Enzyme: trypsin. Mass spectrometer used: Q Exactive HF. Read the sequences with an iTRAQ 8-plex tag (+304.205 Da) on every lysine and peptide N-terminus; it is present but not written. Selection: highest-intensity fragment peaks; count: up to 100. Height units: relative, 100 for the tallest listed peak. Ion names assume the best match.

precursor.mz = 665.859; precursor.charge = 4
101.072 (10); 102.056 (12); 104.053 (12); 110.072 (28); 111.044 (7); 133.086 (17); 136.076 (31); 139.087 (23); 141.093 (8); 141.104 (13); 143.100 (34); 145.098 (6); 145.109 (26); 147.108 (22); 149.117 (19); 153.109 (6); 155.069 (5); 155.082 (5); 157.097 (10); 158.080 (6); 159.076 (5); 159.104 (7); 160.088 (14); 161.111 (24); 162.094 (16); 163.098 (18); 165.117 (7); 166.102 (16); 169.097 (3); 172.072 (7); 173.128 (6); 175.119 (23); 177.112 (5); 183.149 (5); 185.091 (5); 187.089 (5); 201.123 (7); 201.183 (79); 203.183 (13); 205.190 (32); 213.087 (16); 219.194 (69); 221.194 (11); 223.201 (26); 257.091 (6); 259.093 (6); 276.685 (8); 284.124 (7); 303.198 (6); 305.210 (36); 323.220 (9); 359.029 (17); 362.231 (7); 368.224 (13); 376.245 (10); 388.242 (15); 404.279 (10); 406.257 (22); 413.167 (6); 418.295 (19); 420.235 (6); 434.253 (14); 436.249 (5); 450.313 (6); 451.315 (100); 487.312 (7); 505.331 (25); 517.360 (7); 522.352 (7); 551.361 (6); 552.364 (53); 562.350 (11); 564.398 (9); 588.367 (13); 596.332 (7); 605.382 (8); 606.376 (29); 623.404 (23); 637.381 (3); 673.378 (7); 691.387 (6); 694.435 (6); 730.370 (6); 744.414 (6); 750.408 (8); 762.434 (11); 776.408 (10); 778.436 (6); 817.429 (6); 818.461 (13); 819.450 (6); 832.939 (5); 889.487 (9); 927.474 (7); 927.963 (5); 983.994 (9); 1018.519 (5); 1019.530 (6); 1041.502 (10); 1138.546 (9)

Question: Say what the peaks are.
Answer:
* 451.315 = y1 +K
* 552.364 = y2 +T
* 276.685 = y2²⁺
* 623.404 = y3 +A
* 694.435 = y4 +A
* 406.257 = b1 +T
* 505.331 = b2 +V
* 606.376 = b3 +T
* 818.461 = b5 +PD
* 889.487 = b6 +A
* 1018.519 = b7 +E
* 776.408 = b11²⁺
* 832.939 = b12²⁺ +I
* 983.994 = b15²⁺ +MGN
* 1019.530 = b16²⁺ +A
* 605.382 = y3-H2O
* 303.198 = y3-H2O²⁺
* 487.312 = b2-H2O
* 588.367 = b3-H2O
* 284.124 = internal PDA
* 413.167 = internal PDAE
* 102.056 = Imm-E
* 104.053 = Imm-M
* 136.076 = Imm-Y
* 305.210 = intact tag

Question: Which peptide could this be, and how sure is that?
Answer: TVTPDAEVYRDIMGNAATK
Conf.: secure, 99%
Lower-ranked matches: none in contention

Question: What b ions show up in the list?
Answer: b1, b2, b3, b5, b6, b7, b11, b12, b15 and b16.

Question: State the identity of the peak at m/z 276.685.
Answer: The m/z 276.685 peak is y2²⁺, meaning the last 2 residues (TK), charge 2+.

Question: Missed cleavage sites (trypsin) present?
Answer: 1 missed: after R10.